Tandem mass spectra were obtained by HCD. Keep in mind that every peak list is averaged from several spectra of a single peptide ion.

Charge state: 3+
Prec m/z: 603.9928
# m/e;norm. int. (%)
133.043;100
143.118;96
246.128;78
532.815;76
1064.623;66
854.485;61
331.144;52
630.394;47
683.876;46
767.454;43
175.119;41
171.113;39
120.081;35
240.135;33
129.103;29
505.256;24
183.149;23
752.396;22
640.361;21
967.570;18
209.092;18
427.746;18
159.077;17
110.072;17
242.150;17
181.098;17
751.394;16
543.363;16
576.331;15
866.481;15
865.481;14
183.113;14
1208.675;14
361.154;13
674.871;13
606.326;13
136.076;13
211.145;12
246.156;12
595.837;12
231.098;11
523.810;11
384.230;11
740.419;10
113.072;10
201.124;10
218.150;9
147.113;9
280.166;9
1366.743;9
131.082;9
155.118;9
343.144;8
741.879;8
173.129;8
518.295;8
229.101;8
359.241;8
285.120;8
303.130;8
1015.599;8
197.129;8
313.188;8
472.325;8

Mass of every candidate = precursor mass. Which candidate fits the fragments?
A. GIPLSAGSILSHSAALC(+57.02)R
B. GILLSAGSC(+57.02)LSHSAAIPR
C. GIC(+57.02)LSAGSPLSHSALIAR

C

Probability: 99%
Assignments:
m/z 175.119: y1
m/z 246.156: y2
m/z 359.241: y3
m/z 472.325: y4
m/z 543.363: y5
m/z 630.394: y6
m/z 767.454: y7
m/z 384.230: y7++
m/z 854.485: y8
m/z 427.746: y8++
m/z 967.570: y9
m/z 1064.623: y10
m/z 532.815: y10++
m/z 576.331: y11++
m/z 1208.675: y12
m/z 640.361: y13++
m/z 1366.743: y14
m/z 683.876: y14++
m/z 740.419: y15++
m/z 171.113: b2
m/z 331.144: b3
m/z 523.810: y10-H2O++
m/z 595.837: y12-H2O++
m/z 674.871: y14-H2O++
m/z 143.118: a2
m/z 131.082: internal SA-CO
m/z 159.077: internal SA
m/z 173.129: internal LS-CO
m/z 183.113: internal LS-H2O
m/z 183.149: internal PL-CO
m/z 201.124: internal LS
m/z 211.145: internal PL
m/z 303.130: internal SAGS
m/z 343.144: internal C(+57.02)LS-H2O
m/z 361.154: internal C(+57.02)LS
m/z 110.072: imm(H)
m/z 133.043: imm(C(cam))